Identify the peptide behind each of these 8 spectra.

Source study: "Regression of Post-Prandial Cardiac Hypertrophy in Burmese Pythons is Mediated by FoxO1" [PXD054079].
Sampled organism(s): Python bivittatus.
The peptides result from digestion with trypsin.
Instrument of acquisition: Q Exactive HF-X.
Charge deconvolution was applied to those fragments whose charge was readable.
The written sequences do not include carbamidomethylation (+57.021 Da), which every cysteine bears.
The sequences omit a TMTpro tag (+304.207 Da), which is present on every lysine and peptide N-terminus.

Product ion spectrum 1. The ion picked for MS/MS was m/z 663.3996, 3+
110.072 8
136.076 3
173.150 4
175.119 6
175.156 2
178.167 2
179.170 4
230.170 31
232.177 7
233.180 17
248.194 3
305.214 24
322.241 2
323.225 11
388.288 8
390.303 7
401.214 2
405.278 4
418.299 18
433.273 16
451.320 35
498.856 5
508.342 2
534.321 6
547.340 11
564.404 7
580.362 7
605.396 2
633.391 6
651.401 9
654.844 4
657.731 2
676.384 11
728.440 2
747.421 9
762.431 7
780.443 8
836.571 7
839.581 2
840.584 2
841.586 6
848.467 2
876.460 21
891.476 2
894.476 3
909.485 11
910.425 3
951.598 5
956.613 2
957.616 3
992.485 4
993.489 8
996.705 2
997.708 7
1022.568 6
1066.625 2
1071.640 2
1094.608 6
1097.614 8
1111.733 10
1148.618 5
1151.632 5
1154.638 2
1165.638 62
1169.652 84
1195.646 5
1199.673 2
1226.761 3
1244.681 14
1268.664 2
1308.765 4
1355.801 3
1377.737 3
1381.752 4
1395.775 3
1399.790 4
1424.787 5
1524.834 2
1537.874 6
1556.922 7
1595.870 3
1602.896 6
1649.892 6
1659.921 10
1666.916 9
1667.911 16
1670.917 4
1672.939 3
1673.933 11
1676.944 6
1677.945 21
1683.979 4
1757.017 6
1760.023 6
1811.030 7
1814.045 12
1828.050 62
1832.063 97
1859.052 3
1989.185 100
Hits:
1) QTVEDDKLK, probability 0.90
Assigned peaks: 451.320 -> y1, 564.404 -> y2, 996.705 -> y3, 498.856 -> y3++, 1111.733 -> y4, 1226.761 -> y5, 1355.801 -> y6, 433.273 -> b1, 534.321 -> b2, 633.391 -> b3, 762.431 -> b4, 992.485 -> b6, 1424.787 -> b7, 1537.874 -> b8, 405.278 -> a1, 605.396 -> a3, 305.214 -> cleaved tag

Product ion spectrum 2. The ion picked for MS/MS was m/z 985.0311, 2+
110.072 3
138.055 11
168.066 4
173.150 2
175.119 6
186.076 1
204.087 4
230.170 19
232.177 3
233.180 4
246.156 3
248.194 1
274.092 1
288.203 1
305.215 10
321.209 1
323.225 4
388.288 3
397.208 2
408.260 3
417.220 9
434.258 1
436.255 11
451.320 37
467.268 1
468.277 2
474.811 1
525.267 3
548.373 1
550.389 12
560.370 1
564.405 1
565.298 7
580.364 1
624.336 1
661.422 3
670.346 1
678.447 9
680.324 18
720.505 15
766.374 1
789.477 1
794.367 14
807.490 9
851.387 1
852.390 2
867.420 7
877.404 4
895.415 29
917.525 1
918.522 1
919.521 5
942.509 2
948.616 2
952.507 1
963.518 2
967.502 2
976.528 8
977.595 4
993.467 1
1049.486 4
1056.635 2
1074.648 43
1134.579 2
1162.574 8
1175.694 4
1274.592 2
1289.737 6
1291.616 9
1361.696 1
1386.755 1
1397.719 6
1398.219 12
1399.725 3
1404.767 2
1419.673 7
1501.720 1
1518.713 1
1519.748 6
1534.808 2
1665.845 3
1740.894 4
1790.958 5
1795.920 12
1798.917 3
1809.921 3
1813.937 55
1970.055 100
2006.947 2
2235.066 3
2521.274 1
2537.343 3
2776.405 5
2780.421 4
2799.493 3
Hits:
1) MEDNTPGLEQVK, probability 0.99
Assigned peaks: 451.320 -> y1, 550.389 -> y2, 678.447 -> y3, 807.490 -> y4, 977.595 -> y6, 1074.648 -> y7, 1175.694 -> y8, 1289.737 -> y9, 1404.767 -> y10, 436.255 -> b1, 565.298 -> b2, 680.324 -> b3, 794.367 -> b4, 895.415 -> b5, 1049.486 -> b7, 1162.574 -> b8, 1291.616 -> b9, 1419.673 -> b10, 661.422 -> y3-NH3, 789.477 -> y4-H2O, 1056.635 -> y7-H2O, 1386.755 -> y10-H2O, 877.404 -> b5-H2O, 1274.592 -> b9-NH3, 1501.720 -> b11-NH3, 408.260 -> a1, 766.374 -> a4, 867.420 -> a5, 1134.579 -> a8, 397.208 -> internal PGLE, 525.267 -> internal PGLEQ, 624.336 -> internal PGLEQV, 305.215 -> cleaved tag

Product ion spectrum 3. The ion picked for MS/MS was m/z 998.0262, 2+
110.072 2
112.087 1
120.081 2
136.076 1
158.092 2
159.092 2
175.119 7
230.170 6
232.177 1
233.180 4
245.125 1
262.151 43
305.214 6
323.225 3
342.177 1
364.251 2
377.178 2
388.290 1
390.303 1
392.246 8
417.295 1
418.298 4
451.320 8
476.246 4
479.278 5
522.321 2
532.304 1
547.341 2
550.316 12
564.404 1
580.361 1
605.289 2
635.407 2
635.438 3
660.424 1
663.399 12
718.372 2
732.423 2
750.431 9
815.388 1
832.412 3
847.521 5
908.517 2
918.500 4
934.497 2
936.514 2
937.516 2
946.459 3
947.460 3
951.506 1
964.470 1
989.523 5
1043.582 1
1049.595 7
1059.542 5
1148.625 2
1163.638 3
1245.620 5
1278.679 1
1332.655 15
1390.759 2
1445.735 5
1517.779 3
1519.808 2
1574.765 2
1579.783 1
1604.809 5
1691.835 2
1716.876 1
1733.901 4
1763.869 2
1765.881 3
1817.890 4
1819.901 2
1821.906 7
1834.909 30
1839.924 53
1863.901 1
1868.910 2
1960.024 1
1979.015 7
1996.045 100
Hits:
1) SSAISWINNLEVDSR, probability 0.99
Assigned peaks: 175.119 -> y1, 262.151 -> y2, 377.178 -> y3, 476.246 -> y4, 605.289 -> y5, 718.372 -> y6, 832.412 -> y7, 946.459 -> y8, 1059.542 -> y9, 1245.620 -> y10, 1332.655 -> y11, 1445.735 -> y12, 392.246 -> b1, 479.278 -> b2, 550.316 -> b3, 663.399 -> b4, 750.431 -> b5, 936.514 -> b6, 1049.595 -> b7, 1163.638 -> b8, 1390.759 -> b10, 1519.808 -> b11, 1733.901 -> b13, 158.092 -> y1-NH3, 245.125 -> y2-NH3, 815.388 -> y7-NH3, 532.304 -> b3-H2O, 732.423 -> b5-H2O, 918.500 -> b6-H2O, 1716.876 -> b13-NH3, 364.251 -> a1, 522.321 -> a3, 635.407 -> a4, 908.517 -> a6, 342.177 -> internal INN, 112.087 -> imm(R-NH3), 159.092 -> imm(W), 305.214 -> cleaved tag, 937.516 -> b6 13C, 947.460 -> y8 13C

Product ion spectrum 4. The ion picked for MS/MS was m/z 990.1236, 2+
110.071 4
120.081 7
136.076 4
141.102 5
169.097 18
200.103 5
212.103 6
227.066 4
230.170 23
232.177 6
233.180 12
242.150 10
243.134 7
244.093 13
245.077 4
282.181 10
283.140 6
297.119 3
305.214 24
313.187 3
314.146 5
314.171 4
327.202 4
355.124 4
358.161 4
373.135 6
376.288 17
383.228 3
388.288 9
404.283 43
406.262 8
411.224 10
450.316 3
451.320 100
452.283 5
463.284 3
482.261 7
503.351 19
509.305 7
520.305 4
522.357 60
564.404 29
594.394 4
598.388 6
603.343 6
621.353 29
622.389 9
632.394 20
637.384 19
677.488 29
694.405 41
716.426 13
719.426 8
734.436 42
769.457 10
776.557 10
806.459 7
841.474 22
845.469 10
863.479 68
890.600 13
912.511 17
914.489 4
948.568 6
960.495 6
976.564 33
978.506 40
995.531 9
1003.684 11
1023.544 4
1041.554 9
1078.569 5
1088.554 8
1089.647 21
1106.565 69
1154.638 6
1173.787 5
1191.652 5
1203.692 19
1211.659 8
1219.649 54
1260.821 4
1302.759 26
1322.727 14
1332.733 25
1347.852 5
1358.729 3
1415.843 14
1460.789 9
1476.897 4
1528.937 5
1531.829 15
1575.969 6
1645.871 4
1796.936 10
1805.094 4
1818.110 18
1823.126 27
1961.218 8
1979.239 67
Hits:
1) VVESSGILNVLIK, probability 0.99
Assigned peaks: 451.320 -> y1, 564.404 -> y2, 677.488 -> y3, 776.557 -> y4, 890.600 -> y5, 1003.684 -> y6, 1173.787 -> y8, 1260.821 -> y9, 1347.852 -> y10, 1476.897 -> y11, 1575.969 -> y12, 404.283 -> b1, 503.351 -> b2, 632.394 -> b3, 719.426 -> b4, 806.459 -> b5, 863.479 -> b6, 976.564 -> b7, 1089.647 -> b8, 1203.692 -> b9, 1302.759 -> b10, 1415.843 -> b11, 1528.937 -> b12, 845.469 -> b6-H2O, 376.288 -> a1, 948.568 -> a7, 1979.239 -> parent, 327.202 -> internal LNV, 305.214 -> cleaved tag

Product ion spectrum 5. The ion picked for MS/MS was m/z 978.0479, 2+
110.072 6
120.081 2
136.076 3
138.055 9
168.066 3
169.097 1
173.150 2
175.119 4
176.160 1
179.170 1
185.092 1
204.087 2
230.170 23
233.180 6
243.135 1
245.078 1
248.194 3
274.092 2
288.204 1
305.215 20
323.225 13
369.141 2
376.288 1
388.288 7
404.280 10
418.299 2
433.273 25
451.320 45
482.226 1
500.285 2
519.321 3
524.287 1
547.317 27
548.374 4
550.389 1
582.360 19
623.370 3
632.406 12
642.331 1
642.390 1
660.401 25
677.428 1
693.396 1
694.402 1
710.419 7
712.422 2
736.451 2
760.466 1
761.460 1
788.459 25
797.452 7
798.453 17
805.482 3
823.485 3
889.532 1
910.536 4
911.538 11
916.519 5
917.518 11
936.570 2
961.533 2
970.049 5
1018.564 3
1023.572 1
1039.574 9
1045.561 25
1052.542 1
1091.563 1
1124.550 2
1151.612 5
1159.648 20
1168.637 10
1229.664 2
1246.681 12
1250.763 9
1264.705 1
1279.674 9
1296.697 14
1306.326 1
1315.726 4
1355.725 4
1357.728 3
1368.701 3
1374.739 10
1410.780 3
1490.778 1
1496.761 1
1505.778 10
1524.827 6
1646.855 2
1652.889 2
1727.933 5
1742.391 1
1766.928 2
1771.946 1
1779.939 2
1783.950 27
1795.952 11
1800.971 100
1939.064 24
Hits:
1) QNIQQELSQMK, probability 0.99
Assigned peaks: 451.320 -> y1, 582.360 -> y2, 710.419 -> y3, 797.452 -> y4, 910.536 -> y5, 1039.574 -> y6, 433.273 -> b1, 547.317 -> b2, 660.401 -> b3, 788.459 -> b4, 916.519 -> b5, 1045.561 -> b6, 693.396 -> y3-NH3, 642.390 -> b3-H2O, 1355.725 -> b9-H2O, 519.321 -> a2, 632.406 -> a3, 760.466 -> a4, 305.215 -> cleaved tag

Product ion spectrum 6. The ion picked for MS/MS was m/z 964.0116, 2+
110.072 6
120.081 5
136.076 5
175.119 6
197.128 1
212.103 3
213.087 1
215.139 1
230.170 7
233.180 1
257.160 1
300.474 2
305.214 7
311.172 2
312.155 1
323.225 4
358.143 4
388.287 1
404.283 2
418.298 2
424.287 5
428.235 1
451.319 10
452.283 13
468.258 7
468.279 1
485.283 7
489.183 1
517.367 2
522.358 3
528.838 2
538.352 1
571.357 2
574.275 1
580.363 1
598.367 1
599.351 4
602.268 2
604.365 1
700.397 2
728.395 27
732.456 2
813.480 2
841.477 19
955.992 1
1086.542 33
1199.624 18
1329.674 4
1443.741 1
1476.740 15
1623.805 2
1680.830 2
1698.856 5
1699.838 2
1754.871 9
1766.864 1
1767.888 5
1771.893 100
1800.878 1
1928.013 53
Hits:
1) FFEIPMEMLPNVR, probability 0.99
Assigned peaks: 175.119 -> y1, 485.283 -> y4, 598.367 -> y5, 1086.542 -> y9, 1199.624 -> y10, 452.283 -> b1, 599.351 -> b2, 728.395 -> b3, 841.477 -> b4, 257.160 -> y2-NH3, 468.258 -> y4-NH3, 424.287 -> a1, 571.357 -> a2, 700.397 -> a3, 813.480 -> a4, 311.172 -> internal PNV, 358.143 -> internal PME, 489.183 -> internal PMEM, 602.268 -> internal PMEML, 120.081 -> imm(F), 305.214 -> cleaved tag

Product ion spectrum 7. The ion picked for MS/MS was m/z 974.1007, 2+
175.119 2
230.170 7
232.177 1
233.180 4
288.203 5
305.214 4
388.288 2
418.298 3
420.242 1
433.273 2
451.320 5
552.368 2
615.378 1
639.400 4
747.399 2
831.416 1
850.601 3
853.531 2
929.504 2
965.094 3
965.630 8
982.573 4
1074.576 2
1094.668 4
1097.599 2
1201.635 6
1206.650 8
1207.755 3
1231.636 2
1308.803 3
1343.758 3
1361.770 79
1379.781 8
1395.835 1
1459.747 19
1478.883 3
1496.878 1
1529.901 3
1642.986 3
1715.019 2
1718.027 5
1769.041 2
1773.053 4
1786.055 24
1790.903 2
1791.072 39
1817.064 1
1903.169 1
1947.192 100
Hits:
1) LKDELTSTK, probability 0.90
Assigned peaks: 451.320 -> y1, 552.368 -> y2, 639.400 -> y3, 853.531 -> y5, 982.573 -> y6, 1097.599 -> y7, 1529.901 -> y8, 418.298 -> b1, 850.601 -> b2, 965.630 -> b3, 1094.668 -> b4, 1207.755 -> b5, 1308.803 -> b6, 1395.835 -> b7, 1496.878 -> b8, 1478.883 -> b8-H2O, 965.094 -> parent-H2O++, 1947.192 -> parent, 305.214 -> cleaved tag

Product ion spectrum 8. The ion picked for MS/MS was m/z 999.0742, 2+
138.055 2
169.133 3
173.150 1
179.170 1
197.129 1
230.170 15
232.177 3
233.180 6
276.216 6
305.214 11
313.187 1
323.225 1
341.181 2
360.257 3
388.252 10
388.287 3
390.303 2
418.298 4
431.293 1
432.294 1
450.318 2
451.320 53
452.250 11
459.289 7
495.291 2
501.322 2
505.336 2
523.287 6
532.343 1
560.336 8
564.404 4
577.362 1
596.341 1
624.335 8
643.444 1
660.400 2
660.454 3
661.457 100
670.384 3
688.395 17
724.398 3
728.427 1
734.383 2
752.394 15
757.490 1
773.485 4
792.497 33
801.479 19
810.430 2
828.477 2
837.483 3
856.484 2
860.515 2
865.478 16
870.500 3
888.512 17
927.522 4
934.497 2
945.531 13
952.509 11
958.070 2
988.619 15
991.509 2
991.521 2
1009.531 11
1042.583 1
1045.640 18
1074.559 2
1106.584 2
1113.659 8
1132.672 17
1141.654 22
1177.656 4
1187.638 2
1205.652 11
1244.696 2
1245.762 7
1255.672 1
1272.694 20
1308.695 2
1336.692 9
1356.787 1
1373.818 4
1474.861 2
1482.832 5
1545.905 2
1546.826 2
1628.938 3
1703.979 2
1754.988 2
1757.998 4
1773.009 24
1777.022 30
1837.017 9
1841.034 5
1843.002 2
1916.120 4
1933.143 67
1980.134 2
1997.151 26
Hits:
1) M(ox)ATQLSGPVMPIK, probability 0.99
Assigned peaks: 451.320 -> y1, 564.404 -> y2, 661.457 -> y3, 792.497 -> y4, 988.619 -> y6, 1045.640 -> y7, 1132.672 -> y8, 1245.762 -> y9, 1373.818 -> y10, 1474.861 -> y11, 1545.905 -> y12, 452.250 -> b1, 523.287 -> b2, 624.335 -> b3, 752.394 -> b4, 865.478 -> b5, 952.509 -> b6, 1009.531 -> b7, 1106.584 -> b8, 1205.652 -> b9, 1336.692 -> b10, 1546.826 -> b12, 643.444 -> y3-H2O, 1356.787 -> y10-NH3, 459.289 -> b2-CH4SO, 560.336 -> b3-CH4SO, 688.395 -> b4-CH4SO, 734.383 -> b4-H2O, 801.479 -> b5-CH4SO, 888.512 -> b6-CH4SO, 934.497 -> b6-H2O, 945.531 -> b7-CH4SO, 991.521 -> b7-H2O, 1042.583 -> b8-CH4SO, 1141.654 -> b9-CH4SO, 1187.638 -> b9-H2O, 1272.694 -> b10-CH4SO, 1482.832 -> b12-CH4SO, 495.291 -> a2, 596.341 -> a3, 724.398 -> a4, 837.483 -> a5, 1177.656 -> a9, 1308.695 -> a10, 1997.151 -> parent, 169.133 -> internal PV-CO, 197.129 -> internal PV, 341.181 -> internal SGPV, 305.214 -> cleaved tag